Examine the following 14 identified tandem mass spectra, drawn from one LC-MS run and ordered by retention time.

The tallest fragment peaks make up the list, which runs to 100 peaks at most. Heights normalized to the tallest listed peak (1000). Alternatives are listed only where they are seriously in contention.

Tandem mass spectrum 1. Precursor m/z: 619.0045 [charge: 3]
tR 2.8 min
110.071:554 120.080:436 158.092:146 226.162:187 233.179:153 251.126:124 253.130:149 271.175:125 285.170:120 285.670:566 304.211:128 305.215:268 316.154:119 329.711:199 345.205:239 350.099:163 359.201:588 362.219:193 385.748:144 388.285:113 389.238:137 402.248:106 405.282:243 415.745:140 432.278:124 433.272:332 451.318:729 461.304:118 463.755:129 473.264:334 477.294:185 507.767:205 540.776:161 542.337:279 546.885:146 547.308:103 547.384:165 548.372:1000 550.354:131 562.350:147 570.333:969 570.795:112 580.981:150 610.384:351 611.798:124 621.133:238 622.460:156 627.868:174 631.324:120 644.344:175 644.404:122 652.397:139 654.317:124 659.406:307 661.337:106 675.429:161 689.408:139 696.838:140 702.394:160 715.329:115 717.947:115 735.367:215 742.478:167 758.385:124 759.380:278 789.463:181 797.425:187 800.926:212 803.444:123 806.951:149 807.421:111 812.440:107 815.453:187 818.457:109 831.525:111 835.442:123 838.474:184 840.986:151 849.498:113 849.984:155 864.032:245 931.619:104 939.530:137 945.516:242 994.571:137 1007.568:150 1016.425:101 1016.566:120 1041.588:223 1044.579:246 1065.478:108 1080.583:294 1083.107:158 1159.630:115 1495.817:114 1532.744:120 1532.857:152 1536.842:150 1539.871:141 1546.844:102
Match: (tmtpro)-QHFLDSM(ox)QPK(tmtpro) (confidence 99%)
Calculated mass: 1853.9955 Da | Share of listed intensity explained: 39% | Bond coverage: 7 of 9 | Neutral mass: 1853.992 Da
Peaks accounted for: immonium H 110.071, immonium F 120.080, y1 2+ 226.162, b2 2+ 285.670, whole tag 305.215, internal-DSM(ox) 350.099, b3 2+ 359.201, a1 405.282, b4 2+ 415.745, b1 433.272, y1 451.318, b5 2+ 473.264, b6-H2O 2+ 507.767, a2 542.337, y2 548.372, b2 570.333, b8 2+ 654.317, y3-NH3 659.406, a3 689.408, b5 945.516

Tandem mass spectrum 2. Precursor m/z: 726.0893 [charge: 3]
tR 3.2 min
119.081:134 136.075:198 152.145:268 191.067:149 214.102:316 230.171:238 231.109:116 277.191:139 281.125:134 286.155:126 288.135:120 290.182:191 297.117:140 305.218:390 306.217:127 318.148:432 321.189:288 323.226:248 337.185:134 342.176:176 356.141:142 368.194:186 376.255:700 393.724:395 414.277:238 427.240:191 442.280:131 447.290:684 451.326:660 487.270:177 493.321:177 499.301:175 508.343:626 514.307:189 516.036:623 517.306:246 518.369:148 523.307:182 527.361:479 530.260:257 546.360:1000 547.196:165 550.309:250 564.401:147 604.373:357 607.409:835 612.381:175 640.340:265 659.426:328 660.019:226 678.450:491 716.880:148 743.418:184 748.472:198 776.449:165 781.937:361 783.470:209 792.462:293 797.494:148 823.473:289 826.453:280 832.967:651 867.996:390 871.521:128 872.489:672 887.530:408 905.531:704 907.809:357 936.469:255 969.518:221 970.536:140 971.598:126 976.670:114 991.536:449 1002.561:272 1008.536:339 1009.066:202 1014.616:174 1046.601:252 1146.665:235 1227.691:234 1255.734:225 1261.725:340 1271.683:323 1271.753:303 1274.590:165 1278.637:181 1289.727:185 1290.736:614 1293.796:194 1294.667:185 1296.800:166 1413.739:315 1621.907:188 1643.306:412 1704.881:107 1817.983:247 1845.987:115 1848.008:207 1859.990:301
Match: (tmtpro)-HLGYK(tmtpro)PEEYK(tmtpro) (confidence 90%)
Calculated mass: 2175.2510 Da | Share of listed intensity explained: 13% | Bond coverage: 7 of 9 | Neutral mass: 2175.246 Da
Peaks accounted for: immonium Y 136.075, a1 414.277, b1 442.280, y1 451.326, a2 527.361, b5 2+ 604.373, b3 612.381, y3 743.418, b8 2+ 781.937, y9 2+ 867.996, y5 969.518, y8 1621.907

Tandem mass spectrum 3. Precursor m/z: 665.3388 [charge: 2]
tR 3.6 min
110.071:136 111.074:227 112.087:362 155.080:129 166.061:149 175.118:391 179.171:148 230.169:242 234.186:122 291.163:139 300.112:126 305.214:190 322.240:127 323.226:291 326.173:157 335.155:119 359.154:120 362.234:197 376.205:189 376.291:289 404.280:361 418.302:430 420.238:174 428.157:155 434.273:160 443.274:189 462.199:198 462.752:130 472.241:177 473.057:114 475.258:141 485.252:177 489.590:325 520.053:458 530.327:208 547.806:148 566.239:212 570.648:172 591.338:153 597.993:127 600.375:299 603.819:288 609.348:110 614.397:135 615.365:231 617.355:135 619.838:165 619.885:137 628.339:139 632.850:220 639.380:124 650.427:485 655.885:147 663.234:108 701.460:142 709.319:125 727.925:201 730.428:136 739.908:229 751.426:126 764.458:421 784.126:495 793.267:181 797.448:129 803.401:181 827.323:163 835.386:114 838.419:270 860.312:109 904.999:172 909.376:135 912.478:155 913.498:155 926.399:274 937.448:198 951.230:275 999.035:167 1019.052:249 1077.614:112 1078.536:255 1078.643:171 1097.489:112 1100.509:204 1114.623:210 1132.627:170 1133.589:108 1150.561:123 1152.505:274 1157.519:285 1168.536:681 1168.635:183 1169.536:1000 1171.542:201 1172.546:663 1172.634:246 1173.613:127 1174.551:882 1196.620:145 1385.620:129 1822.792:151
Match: (tmtpro)-VVFNC(cam)AC(cam)R (confidence 90%)
Calculated mass: 1328.6654 Da | Share of listed intensity explained: 12% | Bond coverage: 4 of 7 | Neutral mass: 1328.663 Da
Peaks accounted for: immonium R-NH3 112.087, y1 175.118, whole tag 305.214, a1 376.291, b1 404.280, y5-NH3 663.234, b4 764.458, y6 827.323, y7-NH3 909.376, y7 926.399

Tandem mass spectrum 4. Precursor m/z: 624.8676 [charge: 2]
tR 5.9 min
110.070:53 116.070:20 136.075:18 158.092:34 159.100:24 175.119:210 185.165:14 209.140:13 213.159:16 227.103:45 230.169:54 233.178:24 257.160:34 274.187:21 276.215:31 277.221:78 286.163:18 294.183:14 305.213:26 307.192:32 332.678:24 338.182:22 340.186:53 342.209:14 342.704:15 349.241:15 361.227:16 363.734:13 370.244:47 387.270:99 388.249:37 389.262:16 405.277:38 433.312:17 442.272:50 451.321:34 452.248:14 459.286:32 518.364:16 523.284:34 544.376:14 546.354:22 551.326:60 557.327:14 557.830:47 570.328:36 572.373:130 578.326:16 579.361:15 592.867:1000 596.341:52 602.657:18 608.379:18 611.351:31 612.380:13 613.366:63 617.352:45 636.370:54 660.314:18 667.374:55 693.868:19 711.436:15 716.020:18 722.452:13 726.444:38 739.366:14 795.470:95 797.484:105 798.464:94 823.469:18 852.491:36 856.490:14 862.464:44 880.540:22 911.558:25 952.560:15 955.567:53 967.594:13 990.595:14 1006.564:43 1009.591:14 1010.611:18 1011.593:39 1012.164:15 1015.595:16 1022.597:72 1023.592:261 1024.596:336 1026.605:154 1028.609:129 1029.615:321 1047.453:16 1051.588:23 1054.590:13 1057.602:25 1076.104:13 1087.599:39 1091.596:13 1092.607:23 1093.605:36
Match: (tmtpro)-M(ox)ALPELVR (confidence 99%)
Calculated mass: 1247.7232 Da | Share of listed intensity explained: 41% | Bond coverage: 6 of 7 | Neutral mass: 1247.721 Da
Peaks accounted for: y1-NH3 158.092, y1 175.119, y2-NH3 257.160, y2 274.187, whole tag 305.213, y5 2+ 307.192, y6 2+ 363.734, y3-NH3 370.244, y3 387.270, b1 452.248, b2-CH4SO 459.286, b2 523.284, b3-CH4SO 572.373, prec-CH4SO 2+ 592.867, y5-NH3 596.341, a3 608.379, y5 613.366, b3 636.370, y6 726.444, y7 797.484, b5-CH4SO 798.464, b5 862.464

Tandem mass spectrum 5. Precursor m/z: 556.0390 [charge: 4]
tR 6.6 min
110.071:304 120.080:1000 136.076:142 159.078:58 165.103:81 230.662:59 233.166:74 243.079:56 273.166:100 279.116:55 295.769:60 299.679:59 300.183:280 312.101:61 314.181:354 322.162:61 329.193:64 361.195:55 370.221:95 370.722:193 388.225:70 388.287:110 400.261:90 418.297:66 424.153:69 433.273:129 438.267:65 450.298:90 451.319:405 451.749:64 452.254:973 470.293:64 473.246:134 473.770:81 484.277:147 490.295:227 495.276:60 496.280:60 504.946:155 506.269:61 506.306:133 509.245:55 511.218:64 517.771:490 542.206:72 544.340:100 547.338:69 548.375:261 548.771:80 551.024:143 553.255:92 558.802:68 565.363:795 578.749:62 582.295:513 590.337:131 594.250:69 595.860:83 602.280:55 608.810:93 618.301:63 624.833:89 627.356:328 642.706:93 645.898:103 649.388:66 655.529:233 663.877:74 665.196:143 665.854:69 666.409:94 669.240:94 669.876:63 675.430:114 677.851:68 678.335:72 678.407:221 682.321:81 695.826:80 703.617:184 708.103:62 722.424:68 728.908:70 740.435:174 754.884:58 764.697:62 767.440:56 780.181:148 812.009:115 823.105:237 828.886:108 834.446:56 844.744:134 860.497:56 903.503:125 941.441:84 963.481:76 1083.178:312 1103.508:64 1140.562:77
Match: (tmtpro)-QGHIYMEMNFTNK(tmtpro) (confidence 99%)
Calculated mass: 2220.1317 Da | Share of listed intensity explained: 47% | Bond coverage: 10 of 12 | Neutral mass: 2220.127 Da
Peaks accounted for: immonium H 110.071, immonium F 120.080, immonium Y 136.076, b3 2+ 314.181, b4 2+ 370.722, internal-YME 424.153, b1 433.273, y1 451.319, b5 2+ 452.254, b2 490.295, b6 2+ 517.771, y2 565.363, b7 2+ 582.295, b3 627.356, y3-NH3 649.388, y3 666.409, b9-H2O 2+ 695.826, b4-H2O 722.424, b4 740.435, b11 2+ 828.886, b5 903.503

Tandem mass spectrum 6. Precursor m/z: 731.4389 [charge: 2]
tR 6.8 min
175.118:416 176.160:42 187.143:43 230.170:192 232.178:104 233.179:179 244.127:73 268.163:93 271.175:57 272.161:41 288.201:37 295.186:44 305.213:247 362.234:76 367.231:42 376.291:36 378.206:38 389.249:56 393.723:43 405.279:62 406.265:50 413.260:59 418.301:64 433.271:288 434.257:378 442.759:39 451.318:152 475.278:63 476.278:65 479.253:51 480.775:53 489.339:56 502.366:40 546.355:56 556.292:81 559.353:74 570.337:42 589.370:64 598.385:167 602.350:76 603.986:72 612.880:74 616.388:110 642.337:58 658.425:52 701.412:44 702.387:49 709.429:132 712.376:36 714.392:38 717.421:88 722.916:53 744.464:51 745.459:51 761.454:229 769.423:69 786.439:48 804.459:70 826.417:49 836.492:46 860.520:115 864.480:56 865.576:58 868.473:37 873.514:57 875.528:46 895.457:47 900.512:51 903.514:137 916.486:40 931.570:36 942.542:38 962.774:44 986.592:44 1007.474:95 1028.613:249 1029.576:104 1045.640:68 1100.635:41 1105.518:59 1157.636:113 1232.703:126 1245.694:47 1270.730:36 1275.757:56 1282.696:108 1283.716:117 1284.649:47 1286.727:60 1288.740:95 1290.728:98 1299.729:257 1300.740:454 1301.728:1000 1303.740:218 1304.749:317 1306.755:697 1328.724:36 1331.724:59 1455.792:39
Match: (tmtpro)-GNLQSVGLTLR (confidence 99%)
Calculated mass: 1460.8636 Da | Share of listed intensity explained: 18% | Bond coverage: 9 of 10 | Neutral mass: 1460.863 Da
Peaks accounted for: y1 175.118, y2-NH3 271.175, y2 288.201, whole tag 305.213, b1 362.234, y3 389.249, b2 476.278, y5 559.353, b3 589.370, y6 658.425, b4 717.421, prec-NH3 2+ 722.916, y7 745.459, b5-H2O 786.439, b5 804.459, y8 873.514, a6 875.528, b6 903.514, b7-H2O 942.542, y9 986.592, y10 1100.635, b9-NH3 1157.636, b10-NH3 1270.730

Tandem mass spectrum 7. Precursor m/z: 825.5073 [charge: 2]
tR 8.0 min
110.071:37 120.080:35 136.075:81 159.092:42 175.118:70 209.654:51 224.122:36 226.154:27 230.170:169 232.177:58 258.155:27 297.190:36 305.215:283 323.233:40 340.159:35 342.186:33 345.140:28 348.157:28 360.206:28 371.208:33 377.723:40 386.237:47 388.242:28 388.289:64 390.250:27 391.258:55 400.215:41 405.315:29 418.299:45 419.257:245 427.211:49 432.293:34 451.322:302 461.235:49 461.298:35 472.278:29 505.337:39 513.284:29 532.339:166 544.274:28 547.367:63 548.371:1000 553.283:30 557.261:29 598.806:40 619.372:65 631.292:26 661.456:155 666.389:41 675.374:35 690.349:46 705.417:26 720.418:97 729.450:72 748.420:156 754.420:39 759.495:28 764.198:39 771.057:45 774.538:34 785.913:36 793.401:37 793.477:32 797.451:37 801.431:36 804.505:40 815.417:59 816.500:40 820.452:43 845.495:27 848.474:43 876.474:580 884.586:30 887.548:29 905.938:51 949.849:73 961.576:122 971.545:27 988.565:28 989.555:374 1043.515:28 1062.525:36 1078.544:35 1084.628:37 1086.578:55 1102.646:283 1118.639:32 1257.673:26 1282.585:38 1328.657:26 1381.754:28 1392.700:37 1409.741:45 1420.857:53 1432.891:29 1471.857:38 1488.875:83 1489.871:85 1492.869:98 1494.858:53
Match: (tmtpro)-NLSEQLLPK(tmtpro) (confidence 99%)
Calculated mass: 1649.0009 Da | Share of listed intensity explained: 53% | Bond coverage: 8 of 8 | Neutral mass: 1649.000 Da
Peaks accounted for: whole tag 305.215, internal-SEQ 345.140, a1 391.258, b1 419.257, y1 451.322, b2 532.339, y2 548.371, b3 619.372, y3 661.456, a4 720.418, b4 748.420, y4 774.538, prec-H2O 2+ 816.500, a5 848.474, b5 876.474, b6-H2O 971.545, b6 989.555, b7-H2O 1084.628, b7 1102.646

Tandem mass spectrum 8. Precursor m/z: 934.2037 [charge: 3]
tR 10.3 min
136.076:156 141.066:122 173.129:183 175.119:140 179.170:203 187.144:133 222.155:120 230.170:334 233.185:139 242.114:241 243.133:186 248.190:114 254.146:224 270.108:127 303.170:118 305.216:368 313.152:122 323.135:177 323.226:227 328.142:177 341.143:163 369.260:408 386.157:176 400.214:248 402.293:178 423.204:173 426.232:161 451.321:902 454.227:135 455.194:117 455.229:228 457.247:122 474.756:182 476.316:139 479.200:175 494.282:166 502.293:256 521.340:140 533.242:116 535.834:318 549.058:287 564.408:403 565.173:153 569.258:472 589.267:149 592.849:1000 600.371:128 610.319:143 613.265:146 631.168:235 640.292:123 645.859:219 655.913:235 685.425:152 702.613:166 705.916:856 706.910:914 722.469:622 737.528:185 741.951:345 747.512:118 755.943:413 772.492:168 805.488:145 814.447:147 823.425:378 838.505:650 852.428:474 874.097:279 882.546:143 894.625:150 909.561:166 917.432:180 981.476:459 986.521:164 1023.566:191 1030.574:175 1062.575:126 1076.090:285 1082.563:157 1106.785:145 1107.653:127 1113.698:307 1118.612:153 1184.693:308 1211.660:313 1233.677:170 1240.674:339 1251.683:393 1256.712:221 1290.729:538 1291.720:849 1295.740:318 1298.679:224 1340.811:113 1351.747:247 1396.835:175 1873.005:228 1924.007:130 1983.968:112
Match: (tmtpro)-K(tmtpro)QGFDLNVPGGEIDASLK(tmtpro) (confidence 90%)
Calculated mass: 2799.5952 Da | Share of listed intensity explained: 21% | Bond coverage: 6 of 17 | Neutral mass: 2799.589 Da
Peaks accounted for: whole tag 305.216, b1 2+ 369.260, y1 451.321, y2 564.408, b5 2+ 592.849, y10 2+ 645.859, y4 722.469, b1 737.528, b8 2+ 755.943, b5 1184.693, y10 1290.729

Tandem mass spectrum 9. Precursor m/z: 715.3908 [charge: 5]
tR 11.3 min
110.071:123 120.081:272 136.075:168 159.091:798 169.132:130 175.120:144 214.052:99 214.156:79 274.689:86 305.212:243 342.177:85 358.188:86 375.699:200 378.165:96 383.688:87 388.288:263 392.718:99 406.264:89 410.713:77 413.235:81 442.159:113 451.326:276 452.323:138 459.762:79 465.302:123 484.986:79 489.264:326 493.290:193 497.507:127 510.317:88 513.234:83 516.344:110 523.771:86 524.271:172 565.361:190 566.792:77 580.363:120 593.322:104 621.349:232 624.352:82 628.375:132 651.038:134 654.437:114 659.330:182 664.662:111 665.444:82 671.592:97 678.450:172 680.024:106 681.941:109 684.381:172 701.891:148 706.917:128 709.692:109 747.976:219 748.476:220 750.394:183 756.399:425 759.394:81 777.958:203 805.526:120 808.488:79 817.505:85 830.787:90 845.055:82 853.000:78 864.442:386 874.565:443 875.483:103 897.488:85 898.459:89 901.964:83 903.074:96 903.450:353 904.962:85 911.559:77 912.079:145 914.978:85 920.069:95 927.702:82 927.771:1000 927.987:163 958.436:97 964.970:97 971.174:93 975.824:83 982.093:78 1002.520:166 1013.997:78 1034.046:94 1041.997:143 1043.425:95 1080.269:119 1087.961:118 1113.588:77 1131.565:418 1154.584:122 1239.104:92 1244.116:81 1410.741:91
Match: (tmtpro)-TSQENISFETM(ox)YDVLSTK(tmtpro)PVLNK(tmtpro) (confidence 99%)
Calculated mass: 3571.9265 Da | Share of listed intensity explained: 24% | Bond coverage: 11 of 22 | Neutral mass: 3571.918 Da
Peaks accounted for: immonium F 120.081, immonium Y 136.075, whole tag 305.212, internal-FET 378.165, b1 406.264, y1 451.326, a2 465.302, b2 493.290, y2 565.361, b3 621.349, y3 678.450, y8 2+ 747.976, y8 2+ isotope 748.476, b4 750.394, y10-H2O 2+ 845.055, b5 864.442, y5 874.565, y11 2+ 911.559

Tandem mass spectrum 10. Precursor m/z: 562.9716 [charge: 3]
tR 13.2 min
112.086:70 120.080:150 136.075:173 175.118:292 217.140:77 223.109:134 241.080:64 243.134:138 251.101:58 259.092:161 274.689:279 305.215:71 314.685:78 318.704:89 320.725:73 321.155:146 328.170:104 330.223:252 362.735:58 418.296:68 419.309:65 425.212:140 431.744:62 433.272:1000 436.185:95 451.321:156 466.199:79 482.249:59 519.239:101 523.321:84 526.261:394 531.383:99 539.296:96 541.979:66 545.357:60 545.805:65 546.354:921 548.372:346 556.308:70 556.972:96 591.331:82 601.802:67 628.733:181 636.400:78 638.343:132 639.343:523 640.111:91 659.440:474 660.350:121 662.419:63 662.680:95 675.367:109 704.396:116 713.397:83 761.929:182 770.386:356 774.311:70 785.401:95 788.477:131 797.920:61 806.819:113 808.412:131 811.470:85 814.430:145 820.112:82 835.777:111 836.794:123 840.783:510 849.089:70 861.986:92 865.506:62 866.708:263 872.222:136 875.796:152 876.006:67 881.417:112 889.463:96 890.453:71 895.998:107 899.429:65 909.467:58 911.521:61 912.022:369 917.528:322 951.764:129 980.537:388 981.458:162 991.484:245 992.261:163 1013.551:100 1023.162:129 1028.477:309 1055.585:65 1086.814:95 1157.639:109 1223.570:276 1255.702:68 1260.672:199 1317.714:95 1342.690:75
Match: (tmtpro)-QLLEEMLTSYR (confidence 99%)
Calculated mass: 1685.8983 Da | Share of listed intensity explained: 36% | Bond coverage: 9 of 10 | Neutral mass: 1685.893 Da
Peaks accounted for: immonium R-NH3 112.086, immonium Y 136.075, y1 175.118, whole tag 305.215, y2-NH3 321.155, y3 425.212, b1 433.272, y4 526.261, b2 546.354, prec-H2O 3+ 556.972, y5 639.343, b3 659.440, y6 770.386, b4 788.477, y7-H2O 881.417, y7 899.429, b5 917.528, y8 1028.477

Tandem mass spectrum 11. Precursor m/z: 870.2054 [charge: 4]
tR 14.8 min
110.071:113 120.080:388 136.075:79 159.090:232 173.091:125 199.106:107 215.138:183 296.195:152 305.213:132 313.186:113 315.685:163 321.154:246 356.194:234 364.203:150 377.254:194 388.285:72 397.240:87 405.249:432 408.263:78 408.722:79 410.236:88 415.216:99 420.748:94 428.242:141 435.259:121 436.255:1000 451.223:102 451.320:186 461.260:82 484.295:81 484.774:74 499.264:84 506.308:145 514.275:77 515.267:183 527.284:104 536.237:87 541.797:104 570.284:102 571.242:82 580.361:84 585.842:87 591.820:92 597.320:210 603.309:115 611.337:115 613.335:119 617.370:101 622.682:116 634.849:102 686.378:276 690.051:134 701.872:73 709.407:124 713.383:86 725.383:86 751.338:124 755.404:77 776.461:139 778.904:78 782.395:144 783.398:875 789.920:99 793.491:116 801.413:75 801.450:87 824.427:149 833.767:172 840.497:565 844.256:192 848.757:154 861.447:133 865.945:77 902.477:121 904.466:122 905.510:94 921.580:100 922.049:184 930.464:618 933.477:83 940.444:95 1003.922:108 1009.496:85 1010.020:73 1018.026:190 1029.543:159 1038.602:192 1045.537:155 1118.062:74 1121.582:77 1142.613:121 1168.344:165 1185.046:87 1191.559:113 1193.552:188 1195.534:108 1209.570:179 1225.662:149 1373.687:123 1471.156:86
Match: (tmtpro)-EYWFVLTAENLSWYK(tmtpro)DDEEK(tmtpro) (confidence 99%)
Calculated mass: 3476.7962 Da | Share of listed intensity explained: 30% | Bond coverage: 13 of 19 | Neutral mass: 3476.792 Da
Peaks accounted for: immonium F 120.080, immonium Y 136.075, immonium W 159.090, whole tag 305.213, internal-LTAE 415.216, y1 451.320, y2 580.361, b2 597.320, y9 3+ 603.309, y6 2+ 686.378, y3 709.407, a3 755.404, b3 783.398, y4 824.427, prec-NH3 4+ 865.945, y9 2+ 904.466, b4 930.464, y11-NH3 2+ 1009.496, y11 2+ 1018.026, b5 1029.543, y13 2+ 1118.062, b6 1142.613, b7-H2O 1225.662

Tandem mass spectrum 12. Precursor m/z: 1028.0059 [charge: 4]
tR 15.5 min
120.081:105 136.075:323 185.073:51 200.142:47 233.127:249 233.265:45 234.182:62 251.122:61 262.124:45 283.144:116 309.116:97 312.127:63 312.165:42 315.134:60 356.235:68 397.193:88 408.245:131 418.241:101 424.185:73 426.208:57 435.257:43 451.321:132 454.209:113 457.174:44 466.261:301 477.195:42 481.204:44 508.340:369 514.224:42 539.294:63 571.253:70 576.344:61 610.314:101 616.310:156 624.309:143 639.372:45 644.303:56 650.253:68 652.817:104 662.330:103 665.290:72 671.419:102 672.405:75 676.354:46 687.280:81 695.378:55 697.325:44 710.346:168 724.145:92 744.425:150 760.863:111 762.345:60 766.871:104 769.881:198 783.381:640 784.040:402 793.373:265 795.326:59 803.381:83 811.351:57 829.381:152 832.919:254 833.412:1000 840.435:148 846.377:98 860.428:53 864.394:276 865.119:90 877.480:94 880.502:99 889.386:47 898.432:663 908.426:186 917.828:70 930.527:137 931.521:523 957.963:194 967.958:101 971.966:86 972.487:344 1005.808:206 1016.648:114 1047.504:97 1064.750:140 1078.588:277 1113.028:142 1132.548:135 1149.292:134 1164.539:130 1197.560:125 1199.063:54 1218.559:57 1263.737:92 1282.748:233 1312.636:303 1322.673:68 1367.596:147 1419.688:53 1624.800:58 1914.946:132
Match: (tmtpro)-RDEDAENLGNFVMFPANGNIDLMYFPYYGK(tmtpro) (confidence 90%)
Calculated mass: 4107.9996 Da | Share of listed intensity explained: 35% | Bond coverage: 13 of 29 | Neutral mass: 4107.994 Da
Peaks accounted for: immonium F 120.081, immonium Y 136.075, internal-PYY 424.185, y1 451.321, y5 2+ 466.261, internal-PYYG 481.204, y2 508.340, internal-YFPY 571.253, b2 576.344, b8 2+ 624.309, b9-NH3 2+ 644.303, b9 2+ 652.817, b11 2+ 783.381, b4-NH3 803.381, b12 2+ 832.919, b13 2+ 898.432, y5 931.521, b14 2+ 971.966, b16-NH3 2+ 1047.504, y6 1078.588, b17 2+ 1113.028, b18-H2O 2+ 1132.548, b21 2+ 1312.636

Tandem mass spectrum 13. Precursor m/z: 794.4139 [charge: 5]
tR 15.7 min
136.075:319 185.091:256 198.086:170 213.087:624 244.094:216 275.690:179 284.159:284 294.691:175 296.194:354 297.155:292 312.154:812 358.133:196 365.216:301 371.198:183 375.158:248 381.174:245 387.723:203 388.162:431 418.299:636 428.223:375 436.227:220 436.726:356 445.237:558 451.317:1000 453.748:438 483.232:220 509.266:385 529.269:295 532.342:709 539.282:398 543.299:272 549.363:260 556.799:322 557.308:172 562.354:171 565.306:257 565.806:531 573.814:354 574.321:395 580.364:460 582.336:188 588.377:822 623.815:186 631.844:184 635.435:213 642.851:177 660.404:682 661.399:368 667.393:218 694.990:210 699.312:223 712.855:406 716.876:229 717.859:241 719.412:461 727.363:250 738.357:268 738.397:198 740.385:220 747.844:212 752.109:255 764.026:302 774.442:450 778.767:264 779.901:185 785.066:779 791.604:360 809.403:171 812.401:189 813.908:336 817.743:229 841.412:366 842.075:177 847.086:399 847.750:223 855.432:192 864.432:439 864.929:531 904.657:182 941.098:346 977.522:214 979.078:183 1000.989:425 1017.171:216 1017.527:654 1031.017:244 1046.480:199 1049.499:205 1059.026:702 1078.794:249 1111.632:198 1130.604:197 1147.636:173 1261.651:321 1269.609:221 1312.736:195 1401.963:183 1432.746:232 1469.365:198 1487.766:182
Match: (tmtpro)-LNQNDQLLSVPDVINC(cam)LTTTYDGLEQMHK(tmtpro) (confidence 99%)
Calculated mass: 3967.0316 Da | Share of listed intensity explained: 42% | Bond coverage: 17 of 28 | Neutral mass: 3967.033 Da
Peaks accounted for: immonium Y 136.075, internal-SVP 284.159, y2 2+ 294.691, internal-VPD 312.154, internal-QND 358.133, internal-INC(cam) 388.162, b1 418.299, y1 451.317, y10 3+ 509.266, b2 532.342, internal-PDVIN 539.282, y7-NH3 2+ 565.306, y7 2+ 573.814, y7 2+ isotope 574.321, y2 588.377, b3 660.404, internal-PDVINC(cam) 699.312, y9 2+ 712.855, y3 719.412, b4 774.442, y11 2+ 813.908, y19 3+ 847.086, y12-H2O 2+ 855.432, y12 2+ 864.432, y12 2+ isotope 864.929, y14 2+ 1000.989, b6 1017.527, y15-NH3 2+ 1049.499, b7 1130.604, y8 1261.651, b9-H2O 1312.736

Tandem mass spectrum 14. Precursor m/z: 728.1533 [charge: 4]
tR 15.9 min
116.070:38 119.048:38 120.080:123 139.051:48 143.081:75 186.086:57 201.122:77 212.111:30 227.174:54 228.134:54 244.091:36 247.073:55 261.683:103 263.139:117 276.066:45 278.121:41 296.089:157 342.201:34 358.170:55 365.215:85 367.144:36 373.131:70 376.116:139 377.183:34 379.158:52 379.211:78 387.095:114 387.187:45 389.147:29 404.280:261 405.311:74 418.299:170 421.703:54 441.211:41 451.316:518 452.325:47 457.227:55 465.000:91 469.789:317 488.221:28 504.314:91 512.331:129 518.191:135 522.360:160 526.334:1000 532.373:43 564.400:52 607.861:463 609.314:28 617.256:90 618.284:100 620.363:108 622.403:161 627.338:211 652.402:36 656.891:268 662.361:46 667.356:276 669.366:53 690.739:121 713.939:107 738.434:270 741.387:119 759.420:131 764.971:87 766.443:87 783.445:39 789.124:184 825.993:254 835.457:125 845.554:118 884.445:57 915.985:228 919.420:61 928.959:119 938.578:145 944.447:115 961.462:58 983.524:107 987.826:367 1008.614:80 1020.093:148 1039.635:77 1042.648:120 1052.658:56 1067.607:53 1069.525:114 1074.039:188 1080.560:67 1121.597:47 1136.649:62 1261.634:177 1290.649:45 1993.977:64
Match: (tmtpro)-VGALHGVLYVLEC(cam)DLLDDTAK(tmtpro) (confidence 90%)
Calculated mass: 2908.5865 Da | Share of listed intensity explained: 37% | Bond coverage: 9 of 20 | Neutral mass: 2908.584 Da
Peaks accounted for: y2 2+ 261.683, internal-VLE 342.201, internal-C(cam)DL 389.147, b1 404.280, y1 451.316, internal-DLLD 457.227, b7 2+ 469.789, internal-LEC(cam)D 518.191, y2 522.360, b8 2+ 526.334, b9 2+ 607.861, y20 4+ 627.338, b11 2+ 713.939, y4 738.434, y5-H2O 835.457, b14 2+ 915.985, b7 938.578

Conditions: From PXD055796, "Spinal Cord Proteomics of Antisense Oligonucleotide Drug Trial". Species sampled: Homo sapiens. Sample conditions: run type: fraction series; material: spinal cord tissue; extract: high-pH reversed-phase peptide fraction; fraction: 05. Digestion was done with trypsin. MS2 spectra: HCD, acquired on Orbitrap Astral.